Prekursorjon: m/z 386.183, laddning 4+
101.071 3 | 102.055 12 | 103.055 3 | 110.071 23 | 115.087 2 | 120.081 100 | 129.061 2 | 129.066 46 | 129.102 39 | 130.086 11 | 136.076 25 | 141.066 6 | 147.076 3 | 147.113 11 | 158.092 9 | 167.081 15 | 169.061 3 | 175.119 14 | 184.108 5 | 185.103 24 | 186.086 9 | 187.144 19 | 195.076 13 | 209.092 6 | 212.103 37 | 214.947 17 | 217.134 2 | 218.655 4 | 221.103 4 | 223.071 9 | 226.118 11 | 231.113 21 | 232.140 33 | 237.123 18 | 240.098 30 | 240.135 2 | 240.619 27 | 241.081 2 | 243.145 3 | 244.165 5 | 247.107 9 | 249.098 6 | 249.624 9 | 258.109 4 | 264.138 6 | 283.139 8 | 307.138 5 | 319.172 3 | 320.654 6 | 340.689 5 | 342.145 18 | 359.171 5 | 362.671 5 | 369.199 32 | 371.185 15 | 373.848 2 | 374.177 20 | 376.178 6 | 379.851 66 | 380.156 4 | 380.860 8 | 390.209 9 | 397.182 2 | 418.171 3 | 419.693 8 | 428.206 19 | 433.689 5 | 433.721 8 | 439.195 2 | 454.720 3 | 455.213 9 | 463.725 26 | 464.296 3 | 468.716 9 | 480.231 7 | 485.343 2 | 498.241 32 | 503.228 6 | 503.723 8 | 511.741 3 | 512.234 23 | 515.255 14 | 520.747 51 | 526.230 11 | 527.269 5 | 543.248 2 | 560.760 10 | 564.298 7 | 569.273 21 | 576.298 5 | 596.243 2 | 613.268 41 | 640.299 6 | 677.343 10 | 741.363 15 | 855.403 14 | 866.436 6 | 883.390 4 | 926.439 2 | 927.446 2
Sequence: EQFPNANKDEHGR, secure
Modified residues: none; Share of listed intensity explained: 60%; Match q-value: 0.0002; Measured neutral mass: 1540.703 Da
Peaks accounted for: 101.07 (Imm-Q) | 102.06 (a1) | 110.07 (Imm-H) | 120.08 (Imm-F) | 158.09 (y1-NH3) | 175.12 (y1) | 184.11 (int. PN-CO) | 185.10 (y3^2) | 186.09 (int. NA) | 212.10 (int. PN) | 232.14 (y2) | 240.10 (b2-H2O) | 240.62 (y4-H2O^2) | 241.08 (b2-NH3) | 243.15 (int. NK) | 249.62 (y4^2) | 258.11 (b2) | 283.14 (int. PNA) | 307.14 (y5^2) | 359.17 (int. FPN) | 362.67 (y6-NH3^2) | 369.20 (y3) | 371.19 (y6^2) | 379.85 (y10^3) | 397.18 (int. PNAN) | 419.69 (y7-NH3^2) | 428.21 (y7^2) | 454.72 (y8-H2O^2) | 455.21 (y8-NH3^2) | 463.73 (y8^2) | 480.23 (y4-H2O) | 498.24 (y4) | 511.74 (y9-H2O^2) | 512.23 (y9-NH3^2) | 520.75 (y9^2) | 560.76 (y10-NH3^2) | 569.27 (y10^2) | 596.24 (y5-NH3) | 613.27 (y5) | 741.36 (y6) | 855.40 (y7) | 926.44 (y8) | 927.45 (y8 13C)

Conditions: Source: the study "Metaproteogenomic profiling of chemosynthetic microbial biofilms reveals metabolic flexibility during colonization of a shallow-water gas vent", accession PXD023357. Recorded for this sample: organism: microbial mat metagenome (Epsilon- and Gammaproteobacteria); material: filamentous microbial biofilm; setting: shallow-water marine gas vent, about 3 m depth; extract: total protein, Laemmli buffer and urea, in-gel trypsin digest; method: label-free nanoLC-MS/MS, C18, Q Exactive HF, data-dependent acquisition. Proteolysis: trypsin.